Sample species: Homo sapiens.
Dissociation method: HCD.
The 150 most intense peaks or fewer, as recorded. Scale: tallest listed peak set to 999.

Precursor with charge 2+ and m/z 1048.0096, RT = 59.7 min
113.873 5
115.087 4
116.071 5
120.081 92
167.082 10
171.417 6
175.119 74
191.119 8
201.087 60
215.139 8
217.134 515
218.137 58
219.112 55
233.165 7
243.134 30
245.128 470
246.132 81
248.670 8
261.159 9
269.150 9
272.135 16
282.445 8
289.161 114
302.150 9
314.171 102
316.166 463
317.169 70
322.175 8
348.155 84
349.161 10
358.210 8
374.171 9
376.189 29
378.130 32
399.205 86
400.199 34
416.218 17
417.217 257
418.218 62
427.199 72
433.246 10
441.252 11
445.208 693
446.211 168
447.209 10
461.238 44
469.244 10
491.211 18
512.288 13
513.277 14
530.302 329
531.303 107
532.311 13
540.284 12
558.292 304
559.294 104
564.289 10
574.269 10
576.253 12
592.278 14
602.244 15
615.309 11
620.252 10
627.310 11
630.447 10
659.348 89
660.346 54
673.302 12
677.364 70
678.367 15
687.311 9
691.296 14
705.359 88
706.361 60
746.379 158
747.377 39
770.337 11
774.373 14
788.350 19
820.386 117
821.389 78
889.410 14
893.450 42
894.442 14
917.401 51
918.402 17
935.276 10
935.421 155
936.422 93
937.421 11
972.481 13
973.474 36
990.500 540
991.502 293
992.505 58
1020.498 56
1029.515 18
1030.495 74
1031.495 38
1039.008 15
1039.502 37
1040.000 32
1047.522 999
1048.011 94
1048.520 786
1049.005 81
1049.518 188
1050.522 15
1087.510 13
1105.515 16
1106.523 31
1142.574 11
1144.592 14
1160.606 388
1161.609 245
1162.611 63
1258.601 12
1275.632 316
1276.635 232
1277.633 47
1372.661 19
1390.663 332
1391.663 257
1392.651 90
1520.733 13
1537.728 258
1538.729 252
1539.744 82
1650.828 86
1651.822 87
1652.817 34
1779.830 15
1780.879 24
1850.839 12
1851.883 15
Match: PFAELFDDLGPFSELQNR
Estimated confidence: 99%
Also possible: none found
Calculated monoisotopic mass: 2094.0058 Da
Intensity explained: 78%
Protein match: DnaJ homolog subfamily B member 2 (DNAJB2, P25686)
Location: 112-129
Precursor neutral mass: 2094.005 Da
Residues the ladder does not order: P1-F2, L9-G10
Explained peaks:
b4	445.208
y8	990.500
a2	217.134
b2	245.128
b3	316.166
y10	1160.606
y12	1390.663
y4	530.302
y11	1275.632
b5	558.292
y8 M+1	991.502
y13	1537.728
y12 M+1	1391.663
y3	417.217
y13 M+1	1538.729
y10 M+1	1161.609
y11 M+1	1276.635
b4 M+1	446.211
y6	746.379
b8	935.421
b7	820.386
y2	289.161
y4 M+1	531.303
b5 M+1	559.294
int AEL	314.171
p^2	1048.011
b8 M+1	936.422
imm F	120.081
y5	659.348
b6	705.359
y14 M+1	1651.822
y14	1650.828
int FAE	348.155
y13 M+2	1539.744
b2 M+1	246.132
b7 M+1	821.389
b9-H2O	1030.495
y1	175.119
b4-H2O	427.199
a6	677.364
b3 M+1	317.169
y10 M+2	1162.611
y3 M+1	418.218
int AE	201.087
b6 M+1	706.361
y8 M+2	992.505
a2 M+1	218.137
int FA	219.112
y5 M+1	660.346
b8-H2O	917.401
y11 M+2	1277.633
int FAEL	461.238
y7	893.450
y6 M+1	747.377
b9-H2O M+1	1031.495
p-NH3^2	1039.502
y8-NH3	973.474
y14 M+2	1652.817
y3-NH3	400.199
int FDD	378.130
p-NH3^2 M+1	1040.000
int EL	243.134
int LFD	376.189
y12-H2O	1372.661
y9-H2O	1029.515
int LFDD	491.211
b8-H2O M+1	918.402
y2-NH3	272.135
b10	1105.515
a6 M+1	678.367
p-H2O^2	1039.008
y4-NH3	513.277
b10-H2O	1087.510
y8-H2O	972.481
y4 M+2	532.311
b5-H2O	540.284
y11-NH3	1258.601
b8 M+2	937.421
int FAE M+1	349.161
int GPF	302.150
int LF	261.159
y12-NH3^2	687.311
int FA-CO	191.119
int EL-CO	215.139
int LF-CO	233.165